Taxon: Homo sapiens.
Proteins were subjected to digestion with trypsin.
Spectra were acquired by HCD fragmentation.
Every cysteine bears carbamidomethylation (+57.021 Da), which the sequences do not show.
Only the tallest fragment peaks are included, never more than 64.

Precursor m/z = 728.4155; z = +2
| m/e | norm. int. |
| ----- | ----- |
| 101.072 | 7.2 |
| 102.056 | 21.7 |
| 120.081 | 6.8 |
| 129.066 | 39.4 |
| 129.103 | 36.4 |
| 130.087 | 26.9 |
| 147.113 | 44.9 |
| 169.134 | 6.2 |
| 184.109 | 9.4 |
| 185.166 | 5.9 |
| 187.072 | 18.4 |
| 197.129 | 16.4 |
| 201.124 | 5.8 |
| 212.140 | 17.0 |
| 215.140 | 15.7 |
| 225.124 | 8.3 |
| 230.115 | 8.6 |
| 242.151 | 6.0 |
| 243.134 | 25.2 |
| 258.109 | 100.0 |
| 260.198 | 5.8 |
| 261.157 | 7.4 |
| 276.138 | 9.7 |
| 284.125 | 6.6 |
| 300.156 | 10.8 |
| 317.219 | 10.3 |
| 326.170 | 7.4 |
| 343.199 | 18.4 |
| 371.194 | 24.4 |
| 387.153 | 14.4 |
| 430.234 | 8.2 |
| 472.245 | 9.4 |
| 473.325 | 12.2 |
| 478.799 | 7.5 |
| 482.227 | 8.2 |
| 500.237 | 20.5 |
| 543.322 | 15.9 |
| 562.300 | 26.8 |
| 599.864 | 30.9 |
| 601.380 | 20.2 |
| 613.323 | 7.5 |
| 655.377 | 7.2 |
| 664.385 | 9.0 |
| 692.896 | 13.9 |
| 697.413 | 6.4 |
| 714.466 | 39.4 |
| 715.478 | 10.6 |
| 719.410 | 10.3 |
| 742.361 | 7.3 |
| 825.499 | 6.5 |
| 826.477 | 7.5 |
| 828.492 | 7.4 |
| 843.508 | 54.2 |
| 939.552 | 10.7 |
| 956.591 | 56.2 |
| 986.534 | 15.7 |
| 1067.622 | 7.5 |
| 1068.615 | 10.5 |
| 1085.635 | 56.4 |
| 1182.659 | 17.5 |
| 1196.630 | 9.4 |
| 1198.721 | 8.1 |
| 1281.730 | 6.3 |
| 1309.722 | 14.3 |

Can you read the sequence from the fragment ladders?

Precursor at m/z 728.4155 and 2+, hence neutral mass 1454.816 Da.

y ladder from the C-terminus, baseline water + proton = 19.018:
y1 147.113: +128.095 = K
y2 260.198: +113.085 = L/I
y3 317.219: +57.021 = G
y4 473.325: +156.106 = R
y5 601.380: +128.055 = Q
y6 714.466: +113.086 = L/I
y7 843.508: +129.042 = E
y8 956.591: +113.083 = L/I
y9 1085.635: +129.044 = E
y10 1198.721: +113.086 = L/I
Last y ion to whole peptide (MH+): 257.10 = tentatively A + W, or C(+57.02) + P, or E + Q, order unknown

b series, read from the N-terminus, starting from a proton (1.007):
b 129.066: +128.059 = tentatively Q, or A + G, order unknown
b 258.109: +129.043 = E
b 371.194: +113.085 = L/I
b 500.237: +129.043 = E
b 613.323: +113.086 = L/I
b 742.361: +129.038 = E
b 1196.630: +454.269 = a gap of unknown composition
b 1309.722: +113.092 = L/I
Spacing between the final b ion and MH+ minus water: 128.09 = K

Partial sequence: {128.059}ELELELQRGLK. L = Leu or Ile.

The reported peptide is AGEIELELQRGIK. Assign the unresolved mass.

128.059 Da is AG, whose residues add up to 128.059.
Peptide mass: 1454.809 Da (calculated).

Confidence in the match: very strong, 99%
Fragment annotation:
  101.072 a2
  102.056 E immonium
  129.066 b2
  129.103 y1-H2O
  130.087 y1-NH3
  147.113 y1
  187.072 int(GE)
  215.140 int(EI-CO)
  225.124 int(EI-H2O)
  230.115 a3
  242.151 int(LQ)
  243.134 int(EI)
  258.109 b3
  260.198 y2
  300.156 int(GEI)
  317.219 y3
  343.199 a4
  371.194 b4
  472.245 a5
  473.325 y4
  478.799 y8^2
  482.227 b5-H2O
  500.237 b5
  543.322 y9^2
  599.864 y10^2
  601.380 y5
  613.323 b6
  655.377 y11-H2O^2
  664.385 y11^2
  692.896 y12^2
  714.466 y6
  719.410 precursor-H2O^2
  742.361 b7
  825.499 y7-H2O
  826.477 y7-NH3
  843.508 y7
  956.591 y8
  1067.622 y9-H2O
  1068.615 y9-NH3
  1085.635 y9
  1196.630 b11
  1198.721 y10
  1309.722 b12